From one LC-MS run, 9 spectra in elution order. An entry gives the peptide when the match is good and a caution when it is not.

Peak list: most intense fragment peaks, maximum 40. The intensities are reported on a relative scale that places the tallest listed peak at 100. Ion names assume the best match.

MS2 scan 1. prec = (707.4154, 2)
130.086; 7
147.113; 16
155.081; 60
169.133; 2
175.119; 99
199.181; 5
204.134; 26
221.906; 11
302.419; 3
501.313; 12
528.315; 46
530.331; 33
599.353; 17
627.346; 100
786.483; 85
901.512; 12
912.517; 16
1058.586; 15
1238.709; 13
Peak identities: 175.119: y1; 627.346: b6; 786.483: y7; 901.512: y8; 912.517: b9; 1238.709: b12
Peptide: TISIPDLATVRAR as its M+1 isotope (very weak, 35%)
Observed mass: 1412.816 Da (M+1 peak)

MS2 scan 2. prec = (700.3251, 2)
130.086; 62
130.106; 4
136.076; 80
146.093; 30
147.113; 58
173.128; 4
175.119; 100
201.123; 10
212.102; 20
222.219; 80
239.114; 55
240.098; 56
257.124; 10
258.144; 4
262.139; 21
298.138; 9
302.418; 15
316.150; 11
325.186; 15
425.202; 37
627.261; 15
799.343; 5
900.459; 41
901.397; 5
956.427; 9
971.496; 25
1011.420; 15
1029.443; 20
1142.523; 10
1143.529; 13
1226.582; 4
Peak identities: 130.086: y1-NH3; 136.076: immonium Y; 147.113: y1; 239.114: b2-H2O; 240.098: b2-NH3; 257.124: b2; 262.139: y2; 425.202: y3; 627.261: y5; 799.343: y7; 956.427: b9-H2O; 1011.420: y9-H2O; 1029.443: y9; 1142.523: y10; 1143.529: y10 M+1
Peptide: QQIETATSDYDK as its M+1 isotope (very strong, 99%)
Modifications: none; Calculated mass: 1397.6311 Da; Cleavages seen: 7 of 11; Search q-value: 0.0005; Observed mass: 1398.636 Da (M+1 peak)

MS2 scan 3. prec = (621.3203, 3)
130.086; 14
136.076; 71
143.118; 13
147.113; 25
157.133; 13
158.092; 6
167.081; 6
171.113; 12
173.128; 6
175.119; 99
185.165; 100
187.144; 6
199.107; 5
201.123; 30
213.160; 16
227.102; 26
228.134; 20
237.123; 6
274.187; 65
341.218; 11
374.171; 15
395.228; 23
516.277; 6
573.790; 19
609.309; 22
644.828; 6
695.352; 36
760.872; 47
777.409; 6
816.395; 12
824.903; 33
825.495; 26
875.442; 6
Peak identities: 158.092: y1-NH3; 175.119: y1; 185.165: a2; 213.160: b2; 228.134: internal-VQ; 274.187: y2; 341.218: b3; 516.277: y8 2+; 573.790: y9 2+; 609.309: y10 2+; 644.828: y11 2+; 695.352: y12 2+; 760.872: y13 2+; 816.395: y14-NH3 2+; 824.903: y14 2+; 875.442: y7
Peptide: LVQMTAADRTEIEEVR as its M+1 isotope (very strong, 99%)
Modifications: none; Calculated mass: 1859.9411 Da; Cleavages seen: 10 of 15; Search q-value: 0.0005; Observed mass: 1860.939 Da (M+1 peak)

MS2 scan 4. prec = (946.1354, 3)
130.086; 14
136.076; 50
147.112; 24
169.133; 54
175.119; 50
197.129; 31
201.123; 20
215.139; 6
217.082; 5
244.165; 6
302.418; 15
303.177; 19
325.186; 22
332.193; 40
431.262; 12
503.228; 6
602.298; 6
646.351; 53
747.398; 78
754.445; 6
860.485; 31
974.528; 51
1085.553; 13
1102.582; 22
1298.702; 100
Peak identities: 130.086: y1-NH3; 147.112: y1; 169.133: internal-PV-CO; 197.129: internal-PV; 201.123: internal-VT; 215.139: internal-LT; 325.186: internal-PVQ; 332.193: y3; 431.262: y4; 503.228: b4; 602.298: b5; 646.351: y7; 747.398: y8; 860.485: y9; 974.528: y10; 1085.553: y11-NH3; 1102.582: y11; 1298.702: y13
Peptide: VC[Carbamidomethyl]KDVTVEGSN[Deamidated]EFAPVQNLTGSAVGQK as its M+1 isotope (moderate, 70%); VC[Carbamidomethyl]KDVTVEGSNEFAPVQNLTGSAVGQK as its M+2 isotope (very weak, 20%)
The 1 Da shift has two readings: isotope or deamidation.
Observed mass: 2835.384 Da (M+1 peak)

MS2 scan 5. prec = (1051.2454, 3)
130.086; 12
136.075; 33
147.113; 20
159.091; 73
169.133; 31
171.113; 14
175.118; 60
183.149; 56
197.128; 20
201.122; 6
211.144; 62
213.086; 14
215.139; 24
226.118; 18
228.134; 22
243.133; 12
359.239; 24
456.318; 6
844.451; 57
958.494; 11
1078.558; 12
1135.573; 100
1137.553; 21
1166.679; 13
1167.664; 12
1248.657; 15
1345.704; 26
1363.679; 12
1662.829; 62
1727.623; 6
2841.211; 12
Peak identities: 159.091: immonium W; 171.113: internal-IG; 175.118: y1; 183.149: internal-LP-CO; 211.144: internal-LP; 215.139: internal-EI-CO; 226.118: internal-PQ; 228.134: internal-LN; 243.133: internal-EI; 844.451: y7; 1078.558: y9; 1135.573: y10; 1248.657: y11; 1363.679: y12; 1662.829: y15
Peptide: IKAQQAWLNLPLLPTTN[Deamidated]IGSFPQTTEIR (strong, 90%)
Modifications: deamidation on N17; Calculated mass: 3150.7077 Da; Cleavages seen: 7 of 27; Observed mass: 3150.714 Da

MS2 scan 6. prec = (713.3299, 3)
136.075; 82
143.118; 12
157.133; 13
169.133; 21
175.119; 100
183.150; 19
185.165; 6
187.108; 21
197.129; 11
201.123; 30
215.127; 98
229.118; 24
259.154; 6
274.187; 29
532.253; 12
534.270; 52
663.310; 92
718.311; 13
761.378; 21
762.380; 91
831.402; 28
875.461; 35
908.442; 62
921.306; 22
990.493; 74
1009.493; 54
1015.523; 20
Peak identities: 175.119: y1; 201.123: internal-LD-CO; 229.118: internal-LD; 274.187: y2; 534.270: y4; 663.310: y5; 762.380: y6; 875.461: y7; 921.306: b8; 990.493: y8
Peptide: ADM[Oxidation]VDDEELLDLVEMEVR as its M+1 isotope (strong, 90%)
Modifications: oxidation on M3; Calculated mass: 2135.9603 Da; Cleavages seen: 8 of 17; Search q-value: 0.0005; Observed mass: 2136.968 Da (M+1 peak)

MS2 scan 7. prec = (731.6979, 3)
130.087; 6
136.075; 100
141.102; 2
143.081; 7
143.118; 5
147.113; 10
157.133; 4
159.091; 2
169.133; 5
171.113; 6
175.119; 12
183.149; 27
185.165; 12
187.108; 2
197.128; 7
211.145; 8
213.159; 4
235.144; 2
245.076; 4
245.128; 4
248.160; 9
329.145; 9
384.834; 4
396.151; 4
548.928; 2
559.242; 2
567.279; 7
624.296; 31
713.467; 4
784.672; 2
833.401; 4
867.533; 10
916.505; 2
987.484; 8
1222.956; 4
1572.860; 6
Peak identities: 130.087: y1-NH3; 136.075: immonium Y; 143.081: b2; 143.118: internal-LG-CO; 147.113: y1; 169.133: internal-VP-CO; 171.113: internal-LG; 183.149: internal-PL-CO; 197.128: internal-VP; 211.145: internal-PL; 248.160: y2; 329.145: b4; 567.279: y5; 624.296: y6; 833.401: b8; 987.484: y9
Peptide: AAADYLEVPLYSYLGGFN[Deamidated]TK (strong, 85%)
Modifications: deamidation on N18; Calculated mass: 2192.0678 Da; Cleavages seen: 8 of 19; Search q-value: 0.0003; Observed mass: 2192.072 Da

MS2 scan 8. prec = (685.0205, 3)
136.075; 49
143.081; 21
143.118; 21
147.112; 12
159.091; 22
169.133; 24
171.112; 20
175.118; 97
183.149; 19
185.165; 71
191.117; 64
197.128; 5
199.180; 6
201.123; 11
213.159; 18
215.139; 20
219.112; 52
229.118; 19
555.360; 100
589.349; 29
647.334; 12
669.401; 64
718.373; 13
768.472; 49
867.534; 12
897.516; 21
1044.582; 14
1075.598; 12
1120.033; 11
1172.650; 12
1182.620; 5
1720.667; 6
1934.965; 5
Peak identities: 143.118: internal-AV-CO; 171.112: internal-AV; 175.118: y1; 191.117: a2; 201.123: internal-VE-CO; 219.112: b2; 229.118: internal-VE; 555.360: y5; 669.401: y6; 768.472: y7; 897.516: y8; 1044.582: y9
Peptide: AFVEN[Deamidated]DFALFEVNPLAVR as its M+1 isotope (strong, 90%)
Modifications: deamidation on N5; Calculated mass: 2051.0364 Da; Cleavages seen: 7 of 17; Observed mass: 2052.040 Da (M+1 peak)

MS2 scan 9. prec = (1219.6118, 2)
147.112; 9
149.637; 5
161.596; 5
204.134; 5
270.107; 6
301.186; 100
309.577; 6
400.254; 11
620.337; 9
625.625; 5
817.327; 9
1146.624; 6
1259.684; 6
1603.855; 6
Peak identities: 147.112: y1; 204.134: y2; 301.186: y3; 400.254: y4; 620.337: y6; 817.327: b8-H2O
Peptide: FEGTEDGVETIIAAIEAAGYVPGK as its M+1 isotope (strong, 90%)
Modifications: none; Calculated mass: 2436.2060 Da; Cleavages seen: 5 of 23; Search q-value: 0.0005; Observed mass: 2437.209 Da (M+1 peak)

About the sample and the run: Protein cleavage by trypsin. Acquisition was done on Q Exactive.